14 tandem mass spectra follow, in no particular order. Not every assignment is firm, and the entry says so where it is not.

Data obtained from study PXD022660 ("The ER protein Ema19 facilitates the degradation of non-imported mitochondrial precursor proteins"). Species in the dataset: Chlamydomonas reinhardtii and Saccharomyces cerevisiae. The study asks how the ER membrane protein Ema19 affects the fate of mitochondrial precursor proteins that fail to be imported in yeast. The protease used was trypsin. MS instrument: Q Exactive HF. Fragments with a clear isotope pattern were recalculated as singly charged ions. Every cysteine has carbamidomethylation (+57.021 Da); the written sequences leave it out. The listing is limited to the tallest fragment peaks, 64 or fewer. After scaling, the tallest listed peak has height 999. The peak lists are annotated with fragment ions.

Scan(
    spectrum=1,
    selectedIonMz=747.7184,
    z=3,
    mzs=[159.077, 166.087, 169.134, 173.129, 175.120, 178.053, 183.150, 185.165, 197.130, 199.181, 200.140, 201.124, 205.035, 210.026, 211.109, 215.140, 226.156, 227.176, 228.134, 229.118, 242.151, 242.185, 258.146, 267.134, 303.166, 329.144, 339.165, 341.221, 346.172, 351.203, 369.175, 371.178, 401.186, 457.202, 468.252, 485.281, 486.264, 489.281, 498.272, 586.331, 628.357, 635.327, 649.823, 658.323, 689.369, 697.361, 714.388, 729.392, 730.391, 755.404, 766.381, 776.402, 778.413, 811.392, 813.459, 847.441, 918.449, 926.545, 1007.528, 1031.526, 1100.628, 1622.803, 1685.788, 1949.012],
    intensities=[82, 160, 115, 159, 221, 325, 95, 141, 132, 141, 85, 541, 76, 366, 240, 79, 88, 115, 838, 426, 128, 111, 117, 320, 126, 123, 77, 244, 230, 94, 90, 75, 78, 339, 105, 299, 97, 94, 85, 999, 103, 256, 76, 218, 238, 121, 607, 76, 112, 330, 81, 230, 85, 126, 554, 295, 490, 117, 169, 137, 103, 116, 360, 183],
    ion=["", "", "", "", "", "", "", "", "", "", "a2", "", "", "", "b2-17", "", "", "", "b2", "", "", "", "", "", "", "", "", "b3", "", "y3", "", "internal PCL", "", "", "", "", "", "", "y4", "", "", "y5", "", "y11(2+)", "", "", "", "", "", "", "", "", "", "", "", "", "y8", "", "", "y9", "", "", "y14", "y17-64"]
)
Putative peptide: VQLLTPCLHM(ox)LPADHFGFK with an M+1 precursor (95%)
Share of listed intensity explained: 25%; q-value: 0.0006; From protein: Lysine--tRNA ligase, cytoplasmic (KRS1, P15180); Residues: 206-224; Order taken from the database: V1-Q2, L4-T5, P6-L8, H9-M10, P12-D14, G17-K19

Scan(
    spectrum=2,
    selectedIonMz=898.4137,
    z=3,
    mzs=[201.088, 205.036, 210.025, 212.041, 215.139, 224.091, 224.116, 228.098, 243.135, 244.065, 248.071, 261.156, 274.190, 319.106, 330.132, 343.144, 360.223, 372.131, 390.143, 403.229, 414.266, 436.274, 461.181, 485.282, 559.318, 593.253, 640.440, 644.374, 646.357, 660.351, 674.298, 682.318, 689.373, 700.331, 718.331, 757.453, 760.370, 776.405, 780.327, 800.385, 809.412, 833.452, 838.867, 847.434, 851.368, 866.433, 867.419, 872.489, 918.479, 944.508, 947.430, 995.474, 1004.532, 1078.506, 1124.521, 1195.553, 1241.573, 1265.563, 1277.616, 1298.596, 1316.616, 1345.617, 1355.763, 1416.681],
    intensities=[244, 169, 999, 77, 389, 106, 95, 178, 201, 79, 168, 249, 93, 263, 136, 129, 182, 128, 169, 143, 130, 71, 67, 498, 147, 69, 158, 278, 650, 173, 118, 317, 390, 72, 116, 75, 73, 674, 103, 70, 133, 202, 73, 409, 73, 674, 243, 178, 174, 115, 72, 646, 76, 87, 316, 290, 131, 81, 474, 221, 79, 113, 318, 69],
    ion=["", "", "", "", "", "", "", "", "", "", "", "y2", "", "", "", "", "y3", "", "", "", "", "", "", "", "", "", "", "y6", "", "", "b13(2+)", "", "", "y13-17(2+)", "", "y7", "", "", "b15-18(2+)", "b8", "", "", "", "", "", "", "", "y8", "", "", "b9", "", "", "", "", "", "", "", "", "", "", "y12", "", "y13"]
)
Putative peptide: KLGGSENNM(ox)TNNADDNEDIGNLVNK with an M+1 precursor (90%)
Share of listed intensity explained: 12%; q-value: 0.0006; From protein: Pre-rRNA-processing protein ESF1 (ESF1, Q06344); Residues: 591-615; Order taken from the database: K1-N8, T10-N12, D14-E17, G20-L22, N24-K25

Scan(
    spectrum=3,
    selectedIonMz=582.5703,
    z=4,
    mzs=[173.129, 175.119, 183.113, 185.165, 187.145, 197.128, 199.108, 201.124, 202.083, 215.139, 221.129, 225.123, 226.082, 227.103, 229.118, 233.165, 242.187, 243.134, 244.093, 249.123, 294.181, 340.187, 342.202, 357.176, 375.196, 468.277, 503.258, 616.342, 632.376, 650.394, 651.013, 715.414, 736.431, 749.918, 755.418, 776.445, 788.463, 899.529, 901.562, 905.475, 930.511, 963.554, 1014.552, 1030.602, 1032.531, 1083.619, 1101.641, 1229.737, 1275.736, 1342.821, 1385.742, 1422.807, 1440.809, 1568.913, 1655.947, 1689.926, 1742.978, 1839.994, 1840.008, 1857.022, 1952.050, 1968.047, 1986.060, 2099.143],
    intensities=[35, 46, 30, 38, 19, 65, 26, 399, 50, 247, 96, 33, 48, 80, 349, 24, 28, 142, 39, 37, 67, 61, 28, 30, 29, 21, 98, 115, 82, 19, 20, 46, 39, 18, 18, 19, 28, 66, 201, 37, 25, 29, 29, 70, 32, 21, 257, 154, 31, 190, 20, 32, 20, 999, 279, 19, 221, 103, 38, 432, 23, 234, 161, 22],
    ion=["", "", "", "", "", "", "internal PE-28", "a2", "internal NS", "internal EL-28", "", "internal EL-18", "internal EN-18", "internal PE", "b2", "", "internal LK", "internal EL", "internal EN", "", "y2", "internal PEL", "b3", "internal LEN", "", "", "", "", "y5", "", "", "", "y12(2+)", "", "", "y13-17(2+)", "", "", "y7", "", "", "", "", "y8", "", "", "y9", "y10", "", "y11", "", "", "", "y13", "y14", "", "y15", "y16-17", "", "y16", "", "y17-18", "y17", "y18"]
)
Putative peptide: VELENSSPELKAELRPLQFK (99%)
Share of listed intensity explained: 81%; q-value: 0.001; From protein: Small ribosomal subunit protein eS7A (RPS7A, P26786); Residues: 25-44; Order taken from the database: V1-E2, L14-R15, P16-Q18, F19-K20

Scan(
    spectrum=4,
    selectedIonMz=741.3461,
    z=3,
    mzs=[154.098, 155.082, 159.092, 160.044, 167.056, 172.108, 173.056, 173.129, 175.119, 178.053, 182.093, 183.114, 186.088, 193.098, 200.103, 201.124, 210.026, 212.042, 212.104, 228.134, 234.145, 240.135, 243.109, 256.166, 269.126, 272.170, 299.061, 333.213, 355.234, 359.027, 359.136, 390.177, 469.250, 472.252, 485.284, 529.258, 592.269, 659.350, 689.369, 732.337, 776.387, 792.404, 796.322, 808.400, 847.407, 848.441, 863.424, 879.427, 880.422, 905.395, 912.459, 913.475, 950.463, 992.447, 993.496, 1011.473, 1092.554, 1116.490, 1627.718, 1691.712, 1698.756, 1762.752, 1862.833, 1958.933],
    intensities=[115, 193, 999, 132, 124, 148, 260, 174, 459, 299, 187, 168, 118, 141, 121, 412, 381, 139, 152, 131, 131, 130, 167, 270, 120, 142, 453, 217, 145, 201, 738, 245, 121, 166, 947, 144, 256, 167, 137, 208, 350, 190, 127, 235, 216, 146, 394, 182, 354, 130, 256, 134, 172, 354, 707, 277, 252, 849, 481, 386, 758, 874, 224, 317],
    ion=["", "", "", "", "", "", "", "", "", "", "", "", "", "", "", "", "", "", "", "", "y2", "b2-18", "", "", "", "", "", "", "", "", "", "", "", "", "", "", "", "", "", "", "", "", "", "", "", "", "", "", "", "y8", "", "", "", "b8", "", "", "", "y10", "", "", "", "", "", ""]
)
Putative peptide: EKFACQIDIPNEENNNASK with an M+1 precursor (60%)

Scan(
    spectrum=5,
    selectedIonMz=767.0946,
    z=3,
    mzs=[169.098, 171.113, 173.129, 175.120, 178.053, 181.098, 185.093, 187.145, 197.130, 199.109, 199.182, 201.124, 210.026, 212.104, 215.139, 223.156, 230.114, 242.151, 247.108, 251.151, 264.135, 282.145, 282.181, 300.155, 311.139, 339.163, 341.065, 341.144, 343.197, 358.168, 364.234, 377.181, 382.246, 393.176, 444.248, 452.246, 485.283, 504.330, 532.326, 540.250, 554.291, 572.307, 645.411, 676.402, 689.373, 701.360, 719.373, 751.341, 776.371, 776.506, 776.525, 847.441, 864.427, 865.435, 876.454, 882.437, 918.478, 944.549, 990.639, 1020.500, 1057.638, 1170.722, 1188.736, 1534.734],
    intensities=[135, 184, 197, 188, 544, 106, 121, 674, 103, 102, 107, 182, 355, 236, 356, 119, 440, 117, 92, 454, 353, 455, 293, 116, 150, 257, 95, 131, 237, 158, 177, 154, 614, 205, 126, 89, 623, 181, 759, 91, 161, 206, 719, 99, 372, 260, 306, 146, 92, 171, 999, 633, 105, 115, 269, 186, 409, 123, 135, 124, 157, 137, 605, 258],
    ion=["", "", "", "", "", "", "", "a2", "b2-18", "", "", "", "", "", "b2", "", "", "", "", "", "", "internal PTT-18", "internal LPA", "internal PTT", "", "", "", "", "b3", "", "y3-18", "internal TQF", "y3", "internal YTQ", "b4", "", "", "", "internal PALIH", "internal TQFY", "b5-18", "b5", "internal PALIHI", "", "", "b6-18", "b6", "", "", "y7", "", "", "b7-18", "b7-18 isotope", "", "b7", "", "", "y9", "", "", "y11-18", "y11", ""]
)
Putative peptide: TLQTQFYTQPTTLPALIHIL (99%)
Share of listed intensity explained: 44%; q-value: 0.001; From protein: Importin subunit beta-4 (KAP123, P40069); Residues: 28-47; Order taken from the database: T1-L2, T8-Q9, P10-T11, T12-L13, P14-I17, H18-L20

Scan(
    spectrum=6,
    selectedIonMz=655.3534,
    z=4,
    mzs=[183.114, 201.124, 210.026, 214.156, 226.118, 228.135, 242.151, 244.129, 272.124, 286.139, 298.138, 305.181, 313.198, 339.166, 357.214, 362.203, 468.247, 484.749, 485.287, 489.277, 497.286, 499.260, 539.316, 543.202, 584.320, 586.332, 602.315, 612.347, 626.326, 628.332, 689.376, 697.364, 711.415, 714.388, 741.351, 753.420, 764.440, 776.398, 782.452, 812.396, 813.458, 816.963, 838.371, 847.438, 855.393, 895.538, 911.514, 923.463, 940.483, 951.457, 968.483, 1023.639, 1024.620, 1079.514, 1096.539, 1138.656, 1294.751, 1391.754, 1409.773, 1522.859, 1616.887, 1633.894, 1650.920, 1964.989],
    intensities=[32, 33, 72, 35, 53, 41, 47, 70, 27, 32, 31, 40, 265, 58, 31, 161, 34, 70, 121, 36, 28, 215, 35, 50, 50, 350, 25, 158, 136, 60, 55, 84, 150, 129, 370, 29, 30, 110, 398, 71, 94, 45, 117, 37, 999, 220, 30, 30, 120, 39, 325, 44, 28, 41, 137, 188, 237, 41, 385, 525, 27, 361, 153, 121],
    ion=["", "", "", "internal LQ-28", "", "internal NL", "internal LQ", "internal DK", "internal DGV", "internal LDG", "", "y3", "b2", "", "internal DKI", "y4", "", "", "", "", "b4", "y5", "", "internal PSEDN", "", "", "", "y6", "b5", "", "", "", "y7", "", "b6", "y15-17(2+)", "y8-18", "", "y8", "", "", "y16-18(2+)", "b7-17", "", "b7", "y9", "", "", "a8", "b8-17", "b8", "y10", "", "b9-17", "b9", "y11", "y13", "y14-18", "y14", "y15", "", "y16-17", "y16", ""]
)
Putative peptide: (carb)-LRPSEDNLQLDGVDKIAVLHGGTK (85%)
Share of listed intensity explained: 77%; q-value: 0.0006; From protein: Endoplasmic reticulum transmembrane helix translocase (SPF1, P39986); Residues: 321-344; Order taken from the database: L1-R2, P3-S4, G12-V13, G22-K24

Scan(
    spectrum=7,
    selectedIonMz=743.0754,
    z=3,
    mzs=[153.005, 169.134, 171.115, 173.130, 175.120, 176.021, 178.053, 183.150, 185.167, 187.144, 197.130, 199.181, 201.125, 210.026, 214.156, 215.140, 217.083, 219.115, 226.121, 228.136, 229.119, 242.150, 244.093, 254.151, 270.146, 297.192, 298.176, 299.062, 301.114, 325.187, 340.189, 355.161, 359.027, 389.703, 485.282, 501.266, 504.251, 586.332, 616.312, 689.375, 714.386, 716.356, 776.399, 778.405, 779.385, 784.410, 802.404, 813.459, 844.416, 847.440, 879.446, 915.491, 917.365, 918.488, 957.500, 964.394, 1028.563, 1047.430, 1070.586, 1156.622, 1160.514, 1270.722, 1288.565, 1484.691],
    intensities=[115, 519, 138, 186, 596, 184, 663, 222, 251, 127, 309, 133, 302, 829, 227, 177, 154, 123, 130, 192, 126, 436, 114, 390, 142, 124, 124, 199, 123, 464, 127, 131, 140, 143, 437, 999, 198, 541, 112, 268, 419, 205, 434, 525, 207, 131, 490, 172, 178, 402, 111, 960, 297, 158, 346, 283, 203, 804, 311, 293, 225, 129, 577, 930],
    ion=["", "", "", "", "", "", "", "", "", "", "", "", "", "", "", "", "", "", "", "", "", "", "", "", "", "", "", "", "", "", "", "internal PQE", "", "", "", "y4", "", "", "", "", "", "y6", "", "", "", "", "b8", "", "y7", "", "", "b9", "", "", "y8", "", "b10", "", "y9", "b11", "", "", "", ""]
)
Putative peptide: VREASTSALLQLIQSQPQEK with an M+1 precursor (90%)
Share of listed intensity explained: 21%; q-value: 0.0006; From protein: Proteasome component ECM29 (ECM29, P38737); Residues: 1198-1217; Order taken from the database: V1-A8, S15-Q16, P17-K20

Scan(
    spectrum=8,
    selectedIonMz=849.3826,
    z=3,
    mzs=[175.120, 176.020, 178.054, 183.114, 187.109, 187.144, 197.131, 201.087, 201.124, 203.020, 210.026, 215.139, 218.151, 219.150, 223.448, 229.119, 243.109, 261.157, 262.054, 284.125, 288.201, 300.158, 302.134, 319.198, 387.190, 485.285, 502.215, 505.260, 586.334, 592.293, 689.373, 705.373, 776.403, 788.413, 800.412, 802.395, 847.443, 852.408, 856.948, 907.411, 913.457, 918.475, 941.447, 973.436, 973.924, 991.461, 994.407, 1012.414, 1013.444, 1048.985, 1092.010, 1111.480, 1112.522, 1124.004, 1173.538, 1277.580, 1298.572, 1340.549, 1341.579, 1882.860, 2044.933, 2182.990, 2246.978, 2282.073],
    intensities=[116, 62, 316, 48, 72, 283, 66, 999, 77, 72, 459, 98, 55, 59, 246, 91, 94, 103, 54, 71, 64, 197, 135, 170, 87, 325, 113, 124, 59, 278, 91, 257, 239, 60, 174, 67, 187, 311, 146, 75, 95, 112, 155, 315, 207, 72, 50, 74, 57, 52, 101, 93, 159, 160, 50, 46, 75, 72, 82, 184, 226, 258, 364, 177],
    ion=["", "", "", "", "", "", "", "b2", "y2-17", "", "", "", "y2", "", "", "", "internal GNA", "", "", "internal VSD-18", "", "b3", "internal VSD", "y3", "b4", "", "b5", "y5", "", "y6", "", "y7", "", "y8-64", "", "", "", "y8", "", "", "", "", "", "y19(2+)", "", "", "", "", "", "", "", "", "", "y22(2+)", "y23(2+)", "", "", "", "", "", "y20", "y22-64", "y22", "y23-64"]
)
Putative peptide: AEVSDVGNAVLDGADCVM(ox)LSGETAK + a sodium ion in place of a proton (+21.982 Da) (site open) (40%)

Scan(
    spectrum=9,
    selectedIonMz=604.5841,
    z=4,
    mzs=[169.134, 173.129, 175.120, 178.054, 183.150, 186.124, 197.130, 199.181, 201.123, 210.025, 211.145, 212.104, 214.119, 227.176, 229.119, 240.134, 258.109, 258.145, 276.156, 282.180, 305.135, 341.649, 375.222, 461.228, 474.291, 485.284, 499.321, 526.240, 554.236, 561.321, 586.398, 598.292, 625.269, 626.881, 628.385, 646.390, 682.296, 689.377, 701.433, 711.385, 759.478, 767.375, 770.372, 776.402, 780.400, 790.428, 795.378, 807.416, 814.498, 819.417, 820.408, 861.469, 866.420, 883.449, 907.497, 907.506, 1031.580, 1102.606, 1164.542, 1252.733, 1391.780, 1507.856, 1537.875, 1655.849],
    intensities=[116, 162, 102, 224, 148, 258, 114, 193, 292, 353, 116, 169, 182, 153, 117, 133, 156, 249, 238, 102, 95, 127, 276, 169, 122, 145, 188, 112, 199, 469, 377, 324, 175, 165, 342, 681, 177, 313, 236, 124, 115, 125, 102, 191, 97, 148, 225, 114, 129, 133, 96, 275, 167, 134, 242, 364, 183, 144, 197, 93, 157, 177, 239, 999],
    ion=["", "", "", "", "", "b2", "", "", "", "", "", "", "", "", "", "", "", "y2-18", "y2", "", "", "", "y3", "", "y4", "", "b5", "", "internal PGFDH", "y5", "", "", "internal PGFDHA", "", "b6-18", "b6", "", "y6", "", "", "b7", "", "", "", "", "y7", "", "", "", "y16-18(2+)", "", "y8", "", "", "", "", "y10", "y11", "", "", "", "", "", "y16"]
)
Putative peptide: GKTVLFLPGFDHAGIATQSVVEK with an M+1 precursor (99%)
Share of listed intensity explained: 42%; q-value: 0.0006; From protein: Valine--tRNA ligase, mitochondrial (VAS1, P07806); Residues: 218-240; Order taken from the database: G1-K2, T3-L5, P8-H12, G14-I15, E22-K23

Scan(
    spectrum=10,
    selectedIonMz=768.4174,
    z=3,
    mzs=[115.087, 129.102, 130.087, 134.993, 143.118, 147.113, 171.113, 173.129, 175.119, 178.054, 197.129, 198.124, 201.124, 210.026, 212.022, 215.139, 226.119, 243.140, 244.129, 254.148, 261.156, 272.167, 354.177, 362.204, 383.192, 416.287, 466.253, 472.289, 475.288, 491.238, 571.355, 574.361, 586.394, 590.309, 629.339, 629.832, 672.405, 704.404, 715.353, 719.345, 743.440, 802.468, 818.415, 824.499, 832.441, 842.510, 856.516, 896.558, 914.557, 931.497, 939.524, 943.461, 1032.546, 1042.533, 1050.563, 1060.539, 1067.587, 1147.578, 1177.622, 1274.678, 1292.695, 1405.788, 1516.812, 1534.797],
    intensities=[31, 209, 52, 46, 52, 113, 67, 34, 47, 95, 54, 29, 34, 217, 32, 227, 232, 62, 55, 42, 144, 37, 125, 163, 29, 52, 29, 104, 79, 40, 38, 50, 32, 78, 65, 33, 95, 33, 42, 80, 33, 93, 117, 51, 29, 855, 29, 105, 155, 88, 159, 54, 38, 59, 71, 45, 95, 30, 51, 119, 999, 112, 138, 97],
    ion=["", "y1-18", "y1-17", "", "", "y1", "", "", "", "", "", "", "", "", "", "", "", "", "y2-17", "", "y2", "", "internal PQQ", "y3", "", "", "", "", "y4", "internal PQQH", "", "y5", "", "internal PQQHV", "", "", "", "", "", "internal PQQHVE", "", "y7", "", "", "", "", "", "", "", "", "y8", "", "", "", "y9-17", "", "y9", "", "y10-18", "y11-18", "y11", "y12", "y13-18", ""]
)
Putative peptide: NLLYHKELPQQHVEVLTNK (90%)
Share of listed intensity explained: 45%; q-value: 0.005; From protein: Methionine--tRNA ligase, cytoplasmic (MES1, P00958); Residues: 89-107; Order taken from the database: N1-E7, P9-Q10, V13-E14

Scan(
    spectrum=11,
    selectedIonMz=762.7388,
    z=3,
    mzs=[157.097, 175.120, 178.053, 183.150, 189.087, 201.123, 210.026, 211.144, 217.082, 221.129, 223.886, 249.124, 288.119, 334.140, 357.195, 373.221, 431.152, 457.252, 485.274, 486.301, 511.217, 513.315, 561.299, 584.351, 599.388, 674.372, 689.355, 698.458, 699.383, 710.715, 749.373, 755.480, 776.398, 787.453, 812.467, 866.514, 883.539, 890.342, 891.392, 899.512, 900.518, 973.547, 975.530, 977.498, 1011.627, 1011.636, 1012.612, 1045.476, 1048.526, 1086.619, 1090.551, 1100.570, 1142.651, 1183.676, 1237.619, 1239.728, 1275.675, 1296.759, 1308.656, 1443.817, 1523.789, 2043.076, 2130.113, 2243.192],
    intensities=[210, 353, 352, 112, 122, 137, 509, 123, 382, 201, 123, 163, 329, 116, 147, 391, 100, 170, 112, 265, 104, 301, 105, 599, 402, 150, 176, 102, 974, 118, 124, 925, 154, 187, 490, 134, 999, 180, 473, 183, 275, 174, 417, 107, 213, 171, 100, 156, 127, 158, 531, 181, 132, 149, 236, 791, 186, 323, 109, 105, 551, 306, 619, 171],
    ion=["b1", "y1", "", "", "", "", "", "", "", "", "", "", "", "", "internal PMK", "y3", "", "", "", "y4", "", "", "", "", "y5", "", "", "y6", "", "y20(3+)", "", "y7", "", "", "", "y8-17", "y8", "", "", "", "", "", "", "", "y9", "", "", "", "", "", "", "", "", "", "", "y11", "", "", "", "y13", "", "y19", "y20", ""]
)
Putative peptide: (carb)-ISGGNDKQGFPMKQGVLLPTR (80%)

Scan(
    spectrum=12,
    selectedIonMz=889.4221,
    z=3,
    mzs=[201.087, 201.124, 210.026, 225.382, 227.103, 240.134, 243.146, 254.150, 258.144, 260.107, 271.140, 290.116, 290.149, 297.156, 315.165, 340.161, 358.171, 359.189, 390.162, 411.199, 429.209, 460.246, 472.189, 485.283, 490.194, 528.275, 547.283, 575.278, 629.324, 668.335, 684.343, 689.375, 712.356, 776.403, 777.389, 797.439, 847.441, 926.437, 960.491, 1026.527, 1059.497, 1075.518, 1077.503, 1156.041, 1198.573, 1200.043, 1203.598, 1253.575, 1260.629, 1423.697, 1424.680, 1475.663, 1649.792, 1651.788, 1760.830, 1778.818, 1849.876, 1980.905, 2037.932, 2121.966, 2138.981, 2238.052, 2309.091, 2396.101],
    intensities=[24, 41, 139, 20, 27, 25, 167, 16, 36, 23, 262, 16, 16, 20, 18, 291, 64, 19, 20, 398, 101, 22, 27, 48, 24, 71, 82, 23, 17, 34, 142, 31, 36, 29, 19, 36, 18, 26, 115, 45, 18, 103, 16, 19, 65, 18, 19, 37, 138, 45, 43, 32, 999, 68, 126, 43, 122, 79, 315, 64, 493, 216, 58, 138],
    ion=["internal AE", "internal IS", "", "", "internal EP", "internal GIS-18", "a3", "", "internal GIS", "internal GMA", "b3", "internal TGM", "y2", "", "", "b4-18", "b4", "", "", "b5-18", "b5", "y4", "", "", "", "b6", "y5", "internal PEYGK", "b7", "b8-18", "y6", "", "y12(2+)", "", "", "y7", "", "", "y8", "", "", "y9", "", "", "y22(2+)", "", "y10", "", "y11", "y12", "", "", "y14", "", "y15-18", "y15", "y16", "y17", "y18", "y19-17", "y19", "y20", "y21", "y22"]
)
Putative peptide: (carb)-GGISAVTGMAEPEYGKDYIHSVADR (85%)
Share of listed intensity explained: 87%; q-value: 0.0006; From protein: Ceramide-binding protein SVF1 (SVF1, Q05515); Residues: 7-31; Order taken from the database: G1-I3, P12-E13, V22-A23, D24-R25

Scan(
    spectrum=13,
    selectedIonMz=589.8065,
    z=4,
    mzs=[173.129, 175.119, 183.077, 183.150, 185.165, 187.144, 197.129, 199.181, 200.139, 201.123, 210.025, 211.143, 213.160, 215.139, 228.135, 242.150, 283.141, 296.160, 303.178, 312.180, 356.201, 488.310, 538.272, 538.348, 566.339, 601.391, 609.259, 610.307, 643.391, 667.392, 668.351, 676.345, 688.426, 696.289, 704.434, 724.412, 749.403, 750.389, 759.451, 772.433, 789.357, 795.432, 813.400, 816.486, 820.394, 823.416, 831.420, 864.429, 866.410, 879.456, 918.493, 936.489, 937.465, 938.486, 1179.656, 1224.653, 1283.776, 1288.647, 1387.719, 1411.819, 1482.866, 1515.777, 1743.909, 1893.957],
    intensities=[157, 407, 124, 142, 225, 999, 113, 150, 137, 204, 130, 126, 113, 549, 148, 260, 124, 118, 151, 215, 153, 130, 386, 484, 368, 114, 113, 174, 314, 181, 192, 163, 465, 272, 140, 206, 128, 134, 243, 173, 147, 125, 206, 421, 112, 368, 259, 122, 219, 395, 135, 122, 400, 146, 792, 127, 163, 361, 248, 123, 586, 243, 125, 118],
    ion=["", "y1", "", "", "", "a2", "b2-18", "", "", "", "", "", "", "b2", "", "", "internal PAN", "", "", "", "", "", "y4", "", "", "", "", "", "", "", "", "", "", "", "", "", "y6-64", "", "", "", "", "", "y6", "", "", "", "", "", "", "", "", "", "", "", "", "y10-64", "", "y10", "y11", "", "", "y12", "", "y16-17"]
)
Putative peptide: TLSGSPANLQVYQAIM(ox)KPHER (90%)
Share of listed intensity explained: 26%; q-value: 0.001; From protein: Serine hydroxymethyltransferase, cytosolic (SHM2, P37291); Residues: 108-128; Order taken from the database: T1-L2, S3-L9, Y12-I15, M16-K17, P18-E20

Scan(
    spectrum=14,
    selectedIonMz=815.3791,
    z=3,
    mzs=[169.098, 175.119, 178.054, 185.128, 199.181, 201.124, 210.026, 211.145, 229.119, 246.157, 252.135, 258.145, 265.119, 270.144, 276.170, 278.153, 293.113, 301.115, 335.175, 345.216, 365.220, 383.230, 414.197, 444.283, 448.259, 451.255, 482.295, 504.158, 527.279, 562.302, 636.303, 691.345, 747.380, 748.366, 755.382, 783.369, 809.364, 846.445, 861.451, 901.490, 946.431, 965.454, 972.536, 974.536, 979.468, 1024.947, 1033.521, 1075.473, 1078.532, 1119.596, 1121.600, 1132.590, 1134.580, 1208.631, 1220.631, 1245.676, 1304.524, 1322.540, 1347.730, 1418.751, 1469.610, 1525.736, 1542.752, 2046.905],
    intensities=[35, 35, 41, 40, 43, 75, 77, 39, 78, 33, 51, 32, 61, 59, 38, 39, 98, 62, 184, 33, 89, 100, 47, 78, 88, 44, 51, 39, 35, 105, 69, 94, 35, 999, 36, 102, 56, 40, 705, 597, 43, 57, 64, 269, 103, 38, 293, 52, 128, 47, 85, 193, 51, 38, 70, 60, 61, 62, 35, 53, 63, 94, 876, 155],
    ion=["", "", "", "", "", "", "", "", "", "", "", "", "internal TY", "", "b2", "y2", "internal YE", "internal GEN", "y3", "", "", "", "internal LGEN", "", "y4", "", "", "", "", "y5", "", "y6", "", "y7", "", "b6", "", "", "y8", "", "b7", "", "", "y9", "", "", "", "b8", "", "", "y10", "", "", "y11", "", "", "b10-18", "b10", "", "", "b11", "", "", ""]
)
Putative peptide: FKNTYEYECSFLLGENIGMK with an M+1 precursor (99%)
Share of listed intensity explained: 44%; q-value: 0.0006; Order taken from the database: F1-K2, N3-E6, M19-K20